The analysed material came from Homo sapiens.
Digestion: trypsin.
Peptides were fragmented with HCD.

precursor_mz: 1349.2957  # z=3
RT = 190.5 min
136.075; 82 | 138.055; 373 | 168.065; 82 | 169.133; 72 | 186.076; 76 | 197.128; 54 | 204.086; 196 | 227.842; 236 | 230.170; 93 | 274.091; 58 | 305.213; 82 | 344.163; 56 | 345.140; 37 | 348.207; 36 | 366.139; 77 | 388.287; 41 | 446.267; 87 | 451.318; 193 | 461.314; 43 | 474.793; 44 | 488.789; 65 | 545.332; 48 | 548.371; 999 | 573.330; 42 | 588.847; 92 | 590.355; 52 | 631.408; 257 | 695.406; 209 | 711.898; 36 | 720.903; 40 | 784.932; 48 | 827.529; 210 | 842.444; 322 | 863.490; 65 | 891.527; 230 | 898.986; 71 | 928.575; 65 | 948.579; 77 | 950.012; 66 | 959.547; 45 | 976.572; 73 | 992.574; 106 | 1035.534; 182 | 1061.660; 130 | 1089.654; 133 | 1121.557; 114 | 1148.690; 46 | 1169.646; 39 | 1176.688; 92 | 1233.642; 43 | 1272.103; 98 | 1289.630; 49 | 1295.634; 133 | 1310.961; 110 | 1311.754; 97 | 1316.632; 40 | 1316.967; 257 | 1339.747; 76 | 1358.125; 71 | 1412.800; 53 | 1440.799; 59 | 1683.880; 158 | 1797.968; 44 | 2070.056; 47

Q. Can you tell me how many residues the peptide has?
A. Residues: 32.

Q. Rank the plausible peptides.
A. (tmtpro)-REVSSLLSYTQDLTGDGDGEDGDGS(ph)DTPVM(ox)PK(tmtpro) (high) or (tmtpro)-REVSSLLSYTQDLTGDGDGEDGDGSDT(ph)PVM(ox)PK(tmtpro) (very low)

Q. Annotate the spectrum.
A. y2 = 548.37 | b12(2+) = 842.44 | y3-64 = 631.41 | y5 = 891.53 | y5-64 = 827.53 | y3 = 695.41 | y1 = 451.32 | b16(2+) = 1035.53 | b12 = 1683.88 | b7 = 1089.65 | a7 = 1061.66 | b18(2+) = 1121.56 | y6 = 992.57 | b21(2+) = 1272.10 | a9 = 1311.75 | b8 = 1176.69 | b8(2+) = 588.85 | y5(2+) = 446.27 | cleaved tag = 305.21 | Imm-Y = 136.08 | a6 = 948.58 | b9 = 1339.75 | b6 = 976.57 | internal PV-28 = 169.13 | b23(2+) = 1358.13 | b13(2+) = 898.99 | b5 = 863.49 | y6-64 = 928.58 | b6(2+) = 488.79 | b10 = 1440.80 | internal PVM(ox) = 344.16 | internal PV = 197.13 | a10 = 1412.80 | b2 = 590.36 | b7(2+) = 545.33 | b11(2+) = 784.93 | b16 = 2070.06 | a8 = 1148.69 | b6-17 = 959.55 | y9-98 = 1233.64 | b1 = 461.31 | b2-17 = 573.33 | b10(2+) = 720.90 | parent-98(3+) = 1316.63 | internal TQD = 345.14 | y3(2+) = 348.21 | b10-18(2+) = 711.90

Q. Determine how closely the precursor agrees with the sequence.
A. m/z calculated: 1349.2954. Resulting error: +0.2 ppm.